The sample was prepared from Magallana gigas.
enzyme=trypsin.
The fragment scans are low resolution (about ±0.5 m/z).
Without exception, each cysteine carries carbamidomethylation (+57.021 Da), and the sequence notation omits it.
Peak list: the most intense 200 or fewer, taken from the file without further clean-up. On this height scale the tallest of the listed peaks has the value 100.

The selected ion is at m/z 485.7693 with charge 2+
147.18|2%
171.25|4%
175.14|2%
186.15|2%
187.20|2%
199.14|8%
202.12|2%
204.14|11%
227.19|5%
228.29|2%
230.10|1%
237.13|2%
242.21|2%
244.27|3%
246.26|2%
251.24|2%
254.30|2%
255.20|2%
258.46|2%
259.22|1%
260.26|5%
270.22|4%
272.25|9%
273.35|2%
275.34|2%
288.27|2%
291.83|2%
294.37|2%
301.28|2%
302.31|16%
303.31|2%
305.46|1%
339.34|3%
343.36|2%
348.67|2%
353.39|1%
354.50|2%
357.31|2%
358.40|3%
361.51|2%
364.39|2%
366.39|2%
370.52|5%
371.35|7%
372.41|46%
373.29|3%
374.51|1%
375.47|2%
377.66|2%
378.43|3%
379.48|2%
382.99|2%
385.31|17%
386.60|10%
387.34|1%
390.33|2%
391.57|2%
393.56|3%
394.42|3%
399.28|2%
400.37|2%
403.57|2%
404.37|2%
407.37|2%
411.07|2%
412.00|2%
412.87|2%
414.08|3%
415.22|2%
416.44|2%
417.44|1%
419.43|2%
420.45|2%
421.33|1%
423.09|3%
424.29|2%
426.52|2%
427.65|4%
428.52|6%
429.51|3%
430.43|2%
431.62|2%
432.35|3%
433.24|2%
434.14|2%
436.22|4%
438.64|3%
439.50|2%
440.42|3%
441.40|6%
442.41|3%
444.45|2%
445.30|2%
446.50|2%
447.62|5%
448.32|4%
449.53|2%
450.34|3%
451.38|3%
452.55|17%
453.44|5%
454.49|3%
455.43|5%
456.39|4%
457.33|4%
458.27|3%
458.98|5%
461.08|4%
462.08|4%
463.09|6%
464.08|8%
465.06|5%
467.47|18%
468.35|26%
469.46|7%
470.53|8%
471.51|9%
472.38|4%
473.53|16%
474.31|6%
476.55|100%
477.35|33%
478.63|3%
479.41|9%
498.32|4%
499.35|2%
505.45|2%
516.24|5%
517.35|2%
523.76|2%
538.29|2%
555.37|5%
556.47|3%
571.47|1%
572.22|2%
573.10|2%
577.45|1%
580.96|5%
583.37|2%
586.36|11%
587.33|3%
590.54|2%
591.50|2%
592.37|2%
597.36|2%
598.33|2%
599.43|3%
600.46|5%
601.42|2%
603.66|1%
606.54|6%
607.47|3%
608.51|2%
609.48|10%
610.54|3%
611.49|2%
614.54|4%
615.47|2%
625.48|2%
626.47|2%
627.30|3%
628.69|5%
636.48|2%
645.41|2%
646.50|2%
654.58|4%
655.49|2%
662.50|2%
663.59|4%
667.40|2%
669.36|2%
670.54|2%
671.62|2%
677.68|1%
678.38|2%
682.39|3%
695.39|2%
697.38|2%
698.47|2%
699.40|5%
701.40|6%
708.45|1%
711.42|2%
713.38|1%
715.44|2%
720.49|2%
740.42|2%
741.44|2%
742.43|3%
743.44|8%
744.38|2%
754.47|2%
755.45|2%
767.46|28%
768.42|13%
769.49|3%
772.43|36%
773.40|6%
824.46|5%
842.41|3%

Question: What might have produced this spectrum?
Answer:
1. RIDLGPDGK - almost certain, 98%

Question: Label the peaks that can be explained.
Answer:
m/z 476.55: precursor-H2O 2+
m/z 767.46: b7
m/z 385.31: b3
m/z 768.42: b7 M+1
m/z 204.14: y2
m/z 586.36: y6
m/z 701.40: y7
m/z 555.37: b5
m/z 824.46: b8
m/z 270.22: b2
m/z 498.32: b4
m/z 587.33: y6 M+1
m/z 556.47: b5 M+1
m/z 242.21: a2
m/z 357.31: a3
m/z 147.18: y1

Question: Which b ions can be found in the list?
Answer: b2, b3, b4, b5, b7 and b8.

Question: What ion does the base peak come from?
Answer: m/z 476.55, ion precursor-H2O 2+, the whole peptide after loss of water.

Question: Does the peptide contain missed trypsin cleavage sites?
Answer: 1 in total, after R1.

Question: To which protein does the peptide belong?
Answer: Methanethiol oxidase (CGI_10018510, K1QI40), residues 238 to 246; the same sequence is also encoded elsewhere (other genes: 6).